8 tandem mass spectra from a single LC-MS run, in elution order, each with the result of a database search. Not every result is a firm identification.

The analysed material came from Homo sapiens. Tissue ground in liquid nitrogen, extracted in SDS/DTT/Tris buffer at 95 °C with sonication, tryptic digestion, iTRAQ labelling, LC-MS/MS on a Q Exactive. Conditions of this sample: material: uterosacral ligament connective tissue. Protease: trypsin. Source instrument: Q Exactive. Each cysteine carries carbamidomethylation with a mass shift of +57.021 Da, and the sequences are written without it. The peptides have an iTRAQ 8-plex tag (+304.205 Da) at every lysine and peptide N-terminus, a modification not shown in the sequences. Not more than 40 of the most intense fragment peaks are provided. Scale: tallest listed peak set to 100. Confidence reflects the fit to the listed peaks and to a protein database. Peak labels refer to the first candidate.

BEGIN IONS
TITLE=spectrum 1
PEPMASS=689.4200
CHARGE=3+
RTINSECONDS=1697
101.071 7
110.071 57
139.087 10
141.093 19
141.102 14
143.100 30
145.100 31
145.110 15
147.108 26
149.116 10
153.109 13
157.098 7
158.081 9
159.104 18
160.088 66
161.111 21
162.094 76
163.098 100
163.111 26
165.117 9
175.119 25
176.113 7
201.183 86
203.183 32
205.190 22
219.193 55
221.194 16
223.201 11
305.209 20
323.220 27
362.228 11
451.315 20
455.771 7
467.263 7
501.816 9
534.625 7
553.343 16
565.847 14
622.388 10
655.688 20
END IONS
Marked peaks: Imm-Q at 101.071; Imm-H at 110.071; y1 at 451.315; b3++ at 501.816; b4++ at 565.847; b5++ at 622.388
Proposed peptide: KHQQLLEEK selected as M+1 (tentative, 50%)

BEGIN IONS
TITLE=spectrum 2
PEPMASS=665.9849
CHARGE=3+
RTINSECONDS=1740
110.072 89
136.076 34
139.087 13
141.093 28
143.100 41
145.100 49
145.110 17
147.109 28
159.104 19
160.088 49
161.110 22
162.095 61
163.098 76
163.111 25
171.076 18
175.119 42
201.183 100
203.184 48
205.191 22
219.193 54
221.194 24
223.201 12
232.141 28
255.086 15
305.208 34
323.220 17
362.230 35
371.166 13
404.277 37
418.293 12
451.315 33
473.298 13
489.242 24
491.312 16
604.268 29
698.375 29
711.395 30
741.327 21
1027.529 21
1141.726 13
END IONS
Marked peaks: Imm-H at 110.072; Imm-Y at 136.076; y1 at 175.119; y2 at 232.141; y6++ at 371.166; b1 at 404.277; b2-H2O at 473.298; y4 at 489.242; b2 at 491.312; y5 at 604.268; b4 at 711.395; y6 at 741.327
Proposed peptide: VSYGIGDEEHDQEGR selected as M+1 (confident, 99%)
Monoisotopic mass: 1993.9284 Da
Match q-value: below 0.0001

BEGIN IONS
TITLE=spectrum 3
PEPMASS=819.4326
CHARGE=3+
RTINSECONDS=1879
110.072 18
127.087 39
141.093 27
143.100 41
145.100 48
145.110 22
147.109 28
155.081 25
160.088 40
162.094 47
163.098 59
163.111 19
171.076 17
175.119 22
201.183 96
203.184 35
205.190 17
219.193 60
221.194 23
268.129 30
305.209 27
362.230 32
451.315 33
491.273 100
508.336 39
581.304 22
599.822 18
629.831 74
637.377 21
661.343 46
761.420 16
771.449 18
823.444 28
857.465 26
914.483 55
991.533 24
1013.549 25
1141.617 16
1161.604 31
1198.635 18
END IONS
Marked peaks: internal GP-CO at 127.087; internal GP at 155.081; internal P(ox)G at 171.076; internal P(ox)GP at 268.129; b1 at 362.230; y1 at 451.315; b2 at 491.273; y2 at 508.336; y9++ at 581.304; y10++ at 629.831; y3 at 637.377; b4 at 661.343; y5 at 823.444; b6 at 857.465; b7 at 914.483; y7 at 991.533; b8 at 1013.549; b9 at 1141.617; y9 at 1161.604; b10 at 1198.635
Proposed peptide: GEP(ox)GPVGVQGPP(ox)GPAGEEGK (leaning, 75%)

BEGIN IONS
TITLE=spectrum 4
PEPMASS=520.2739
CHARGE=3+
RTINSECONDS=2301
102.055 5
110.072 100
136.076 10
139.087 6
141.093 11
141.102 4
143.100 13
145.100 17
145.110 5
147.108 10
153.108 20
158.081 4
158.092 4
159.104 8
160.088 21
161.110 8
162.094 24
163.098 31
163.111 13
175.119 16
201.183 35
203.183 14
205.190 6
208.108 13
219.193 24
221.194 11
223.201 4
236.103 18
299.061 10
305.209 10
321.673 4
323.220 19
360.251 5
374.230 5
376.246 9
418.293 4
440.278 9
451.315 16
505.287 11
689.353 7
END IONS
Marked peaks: Imm-E at 102.055; Imm-H at 110.072; y1-NH3 at 158.092; y1 at 175.119; intact tag at 305.209; b3++ at 321.673; b1 at 376.246; b2 at 505.287; y5 at 689.353
Proposed peptide: AEHLDHVMFR (tentative, 45%)

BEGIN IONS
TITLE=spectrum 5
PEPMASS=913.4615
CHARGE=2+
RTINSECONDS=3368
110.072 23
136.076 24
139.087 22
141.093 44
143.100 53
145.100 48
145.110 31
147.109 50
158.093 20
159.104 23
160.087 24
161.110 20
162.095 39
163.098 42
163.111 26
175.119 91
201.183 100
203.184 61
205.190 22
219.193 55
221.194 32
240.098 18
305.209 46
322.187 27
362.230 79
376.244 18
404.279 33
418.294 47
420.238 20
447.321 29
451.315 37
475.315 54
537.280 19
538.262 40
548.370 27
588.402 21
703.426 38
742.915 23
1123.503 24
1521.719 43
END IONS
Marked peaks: y1-NH3 at 158.093; y1 at 175.119; b1 at 362.230; a2 at 447.321; b2 at 475.315; y4 at 538.262; b3 at 588.402; b4 at 703.426; y9 at 1123.503
Proposed peptide: GLIDEVNQDFTN(deam)R (leaning, 80%) / GLIDEVNQ(deam)DFTNR (doubtful, 10%) / GLIDEVN(deam)QDFTNR (doubtful, 5%)
The doubt is over which residue is modified.

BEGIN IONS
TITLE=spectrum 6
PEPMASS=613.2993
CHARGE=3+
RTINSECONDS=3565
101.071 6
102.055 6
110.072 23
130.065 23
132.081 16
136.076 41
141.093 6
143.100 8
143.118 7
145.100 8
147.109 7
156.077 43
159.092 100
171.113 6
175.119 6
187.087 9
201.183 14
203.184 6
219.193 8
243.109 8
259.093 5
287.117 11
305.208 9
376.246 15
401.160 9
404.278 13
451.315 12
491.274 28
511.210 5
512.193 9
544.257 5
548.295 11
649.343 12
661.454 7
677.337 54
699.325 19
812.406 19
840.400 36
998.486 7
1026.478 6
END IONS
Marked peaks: Imm-Q at 101.071; Imm-E at 102.055; Imm-H at 110.072; Imm-Y at 136.076; internal LG-CO at 143.118; y1 at 156.077; Imm-W at 159.092; internal LG at 171.113; internal QN at 243.109; y2 at 287.117; b1 at 376.246; y3 at 401.160; b2 at 491.274; y4-H2O at 511.210; y4-NH3 at 512.193; b3 at 548.295; a4 at 649.343; b4 at 677.337; y6 at 699.325; y7 at 812.406; b5 at 840.400; y8 at 998.486; b6 at 1026.478
Proposed peptide: ADGEYWLGLQNMH (confident, 99%)
Monoisotopic mass: 1836.8772 Da
Error: -0.6 ppm
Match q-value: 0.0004

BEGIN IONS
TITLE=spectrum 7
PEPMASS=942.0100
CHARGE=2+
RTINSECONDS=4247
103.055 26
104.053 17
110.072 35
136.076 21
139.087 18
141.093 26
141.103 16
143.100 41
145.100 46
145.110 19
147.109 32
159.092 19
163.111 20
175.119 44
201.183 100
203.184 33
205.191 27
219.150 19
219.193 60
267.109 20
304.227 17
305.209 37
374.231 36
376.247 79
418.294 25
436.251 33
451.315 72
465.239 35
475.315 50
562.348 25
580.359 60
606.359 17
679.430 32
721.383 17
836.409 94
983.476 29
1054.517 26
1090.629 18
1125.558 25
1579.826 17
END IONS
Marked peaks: Imm-M at 104.053; y1 at 175.119; b1 at 436.251; y10 at 1090.629
Proposed peptide: MIEN(deam)GSLSFLPTLR (tentative, 45%)

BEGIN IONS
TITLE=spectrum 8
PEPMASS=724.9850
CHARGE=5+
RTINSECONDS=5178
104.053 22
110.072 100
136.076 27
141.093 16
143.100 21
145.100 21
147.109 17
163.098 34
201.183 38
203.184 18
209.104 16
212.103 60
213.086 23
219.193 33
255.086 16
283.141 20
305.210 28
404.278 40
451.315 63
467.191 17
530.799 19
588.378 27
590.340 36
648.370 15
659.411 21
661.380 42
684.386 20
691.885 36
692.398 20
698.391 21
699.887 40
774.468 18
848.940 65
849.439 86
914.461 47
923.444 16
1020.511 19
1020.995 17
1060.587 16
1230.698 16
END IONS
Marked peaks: Imm-M at 104.053; Imm-H at 110.072; internal AH at 209.104; intact tag at 305.210; b1 at 404.278; y1 at 451.315; y2 at 588.378; b3 at 590.340; y9++ at 648.370; y3 at 659.411; b4 at 661.380; b11++ at 684.386; y10++ at 691.885; b5 at 774.468; b14++ at 848.940; b14++ isotope at 849.439; b15++ at 914.461; y16++ at 1020.511; b8 at 1060.587; b10 at 1230.698
Proposed peptide: VADALTNAVAHVDDMP(ox)NALSALSDLHAHK (tentative, 60%) / VADALTNAVAHVDDM(ox)PNALSALSDLHAHK (doubtful, 10%)
The doubt is over which residue is modified.